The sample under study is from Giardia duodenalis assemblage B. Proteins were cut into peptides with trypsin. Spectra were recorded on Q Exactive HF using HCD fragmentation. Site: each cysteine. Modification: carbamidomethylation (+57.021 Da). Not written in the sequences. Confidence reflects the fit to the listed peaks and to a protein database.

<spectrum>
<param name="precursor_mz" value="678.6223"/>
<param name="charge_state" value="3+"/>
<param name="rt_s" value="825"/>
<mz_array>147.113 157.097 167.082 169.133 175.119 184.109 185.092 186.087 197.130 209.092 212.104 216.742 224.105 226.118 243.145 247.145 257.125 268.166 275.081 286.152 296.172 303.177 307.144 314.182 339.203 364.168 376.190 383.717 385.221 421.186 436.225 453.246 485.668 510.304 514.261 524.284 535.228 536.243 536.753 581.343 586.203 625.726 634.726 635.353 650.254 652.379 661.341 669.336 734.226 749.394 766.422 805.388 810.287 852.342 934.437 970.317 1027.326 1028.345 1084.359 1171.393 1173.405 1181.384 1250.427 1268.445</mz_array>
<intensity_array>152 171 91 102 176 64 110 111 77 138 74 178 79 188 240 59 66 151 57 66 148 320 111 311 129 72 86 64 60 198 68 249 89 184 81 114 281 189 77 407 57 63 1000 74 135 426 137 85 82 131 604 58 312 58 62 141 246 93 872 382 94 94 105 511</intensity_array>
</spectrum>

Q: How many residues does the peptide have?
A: The peptide is 20 residues long.

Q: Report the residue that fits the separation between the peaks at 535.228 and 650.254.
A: Here the gap is 115.026, a match for aspartate (D) with its residue mass of 115.027.

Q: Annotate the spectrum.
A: y1 at 147.113, int(PS-CO) at 157.097, int(PS-H2O) at 167.082, int(PV-CO) at 169.133, int(NP-CO) at 184.109, int(PS) at 185.092, int(AN) at 186.087, int(PV) at 197.130, int(NP) at 212.104, b2-NH3 at 226.118, b2 at 243.145, b5-NH3(2+) at 247.145, int(AAN) at 257.125, int(APV) at 268.166, int(GGC) at 275.081, b3-H2O at 296.172, y2 at 307.144, b3 at 314.182, int(APVA) at 339.203, y3 at 364.168, b8(2+) at 383.717, y4 at 421.186, int(PVAAN) at 453.246, y8(2+) at 485.668, b5 at 510.304, y5 at 535.228, b6 at 581.343, y11(2+) at 586.203, y12-H2O(2+) at 625.726, y12(2+) at 634.726, b7-NH3 at 635.353, y6 at 650.254, b7 at 652.379, b8-NH3 at 749.394, b8 at 766.422, y7 at 810.287, y8 at 970.317, y10 at 1084.359, y11 at 1171.393, y12-H2O at 1250.427, y12 at 1268.445

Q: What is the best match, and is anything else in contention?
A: NKAPVAANPSGGCCDNGGCK
Conf.: 99%

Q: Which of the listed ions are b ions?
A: b2, b3, b5, b6, b7 and b8.